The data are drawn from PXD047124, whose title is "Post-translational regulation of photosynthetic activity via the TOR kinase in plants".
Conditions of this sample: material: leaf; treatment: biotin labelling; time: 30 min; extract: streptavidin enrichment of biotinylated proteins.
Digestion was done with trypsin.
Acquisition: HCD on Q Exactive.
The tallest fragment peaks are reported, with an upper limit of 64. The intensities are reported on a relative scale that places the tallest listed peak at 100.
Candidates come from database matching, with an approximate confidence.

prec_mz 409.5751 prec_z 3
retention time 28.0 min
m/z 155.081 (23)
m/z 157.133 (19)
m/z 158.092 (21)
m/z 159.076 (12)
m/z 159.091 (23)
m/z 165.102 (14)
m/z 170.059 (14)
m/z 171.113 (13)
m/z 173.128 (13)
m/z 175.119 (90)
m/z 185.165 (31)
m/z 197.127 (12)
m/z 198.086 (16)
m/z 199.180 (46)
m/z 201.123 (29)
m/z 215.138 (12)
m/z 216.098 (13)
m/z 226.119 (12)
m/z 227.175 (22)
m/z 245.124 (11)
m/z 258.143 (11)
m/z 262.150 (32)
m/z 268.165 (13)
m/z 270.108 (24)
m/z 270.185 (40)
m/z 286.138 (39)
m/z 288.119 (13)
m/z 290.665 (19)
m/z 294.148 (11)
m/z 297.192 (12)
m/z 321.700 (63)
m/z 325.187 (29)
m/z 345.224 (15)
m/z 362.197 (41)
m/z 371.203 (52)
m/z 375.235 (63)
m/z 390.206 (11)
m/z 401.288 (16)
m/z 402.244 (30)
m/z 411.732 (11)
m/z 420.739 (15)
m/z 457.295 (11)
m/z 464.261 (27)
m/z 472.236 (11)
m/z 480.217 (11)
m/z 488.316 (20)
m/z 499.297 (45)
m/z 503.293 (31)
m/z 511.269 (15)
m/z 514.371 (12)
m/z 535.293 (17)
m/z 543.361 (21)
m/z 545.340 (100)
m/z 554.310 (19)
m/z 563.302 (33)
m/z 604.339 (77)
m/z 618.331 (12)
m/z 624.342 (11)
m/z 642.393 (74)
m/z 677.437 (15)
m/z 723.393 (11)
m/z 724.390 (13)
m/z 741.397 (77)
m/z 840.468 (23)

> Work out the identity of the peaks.
158.092 = y1-NH3, 175.119 = y1, 199.180 = a2, 226.119 = int(APG), 227.175 = b2, 245.124 = y2-NH3, 262.150 = y2, 268.165 = int(PGI), 270.108 = int(ESA-H2O), 288.119 = int(ESA), 321.700 = y6++, 375.235 = y3, 488.316 = y4, 545.340 = y5, 642.393 = y6

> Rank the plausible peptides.
LIESAAPGIISR (0.99)
Likely interfering peptide: VGDIVHTLTNR (3+, m/z 408.89): 390.206 = y3, 503.293 = y4, 604.339 = y5, 741.397 = y6, 840.468 = y7